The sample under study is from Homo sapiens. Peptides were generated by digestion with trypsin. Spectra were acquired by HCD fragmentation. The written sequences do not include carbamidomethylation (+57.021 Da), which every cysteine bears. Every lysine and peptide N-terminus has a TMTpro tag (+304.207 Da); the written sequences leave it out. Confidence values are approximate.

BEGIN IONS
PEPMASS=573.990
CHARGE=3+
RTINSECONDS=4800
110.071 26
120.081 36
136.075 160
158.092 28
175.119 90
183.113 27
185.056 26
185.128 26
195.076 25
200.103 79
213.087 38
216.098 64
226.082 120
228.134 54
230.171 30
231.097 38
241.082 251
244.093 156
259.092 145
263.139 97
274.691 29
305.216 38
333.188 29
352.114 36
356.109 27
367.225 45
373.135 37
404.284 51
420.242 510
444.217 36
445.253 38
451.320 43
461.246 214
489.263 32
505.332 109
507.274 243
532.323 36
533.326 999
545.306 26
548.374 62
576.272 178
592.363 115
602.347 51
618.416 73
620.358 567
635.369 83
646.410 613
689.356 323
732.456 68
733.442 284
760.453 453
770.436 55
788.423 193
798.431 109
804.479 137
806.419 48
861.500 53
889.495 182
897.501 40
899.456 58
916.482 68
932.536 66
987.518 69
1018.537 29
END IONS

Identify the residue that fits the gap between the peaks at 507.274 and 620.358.
The gap is 113.084, which matches leucine or isoleucine (L/I), residue mass 113.084.

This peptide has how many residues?
13 amino acid residues.

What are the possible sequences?
- N(deam)SILAQVLDQSAR (prob. 0.99)

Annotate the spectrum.
158.092 [y1-NH3+], 175.119 [y1+], 185.128 [int. LA], 200.103 [int. AQ], 216.098 [int. QS], 228.134 [int. QV], 244.093 [int. DQ], 305.216 [whole tag], 333.188 [y3+], 420.242 [b1+], 444.217 [y4-NH3+], 461.246 [y4+], 489.263 [b2-H2O+], 507.274 [b2+], 576.272 [y5+], 592.363 [a3+], 602.347 [b3-H2O+], 620.358 [b3+], 689.356 [y6+], 733.442 [b4+], 788.423 [y7+], 804.479 [b5+], 899.456 [y8-NH3+], 916.482 [y8+], 932.536 [b6+], 987.518 [y9+]

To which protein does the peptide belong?
Programmed cell death protein 5 (PDCD5, O14737), residues 41 to 53.

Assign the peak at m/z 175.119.
The signal at m/z 175.119 corresponds to y1+, namely the last residue (R), charge 1+.

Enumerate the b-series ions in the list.
b1, b2, b3, b4, b5 and b6.

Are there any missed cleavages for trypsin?
Missed sites: 0.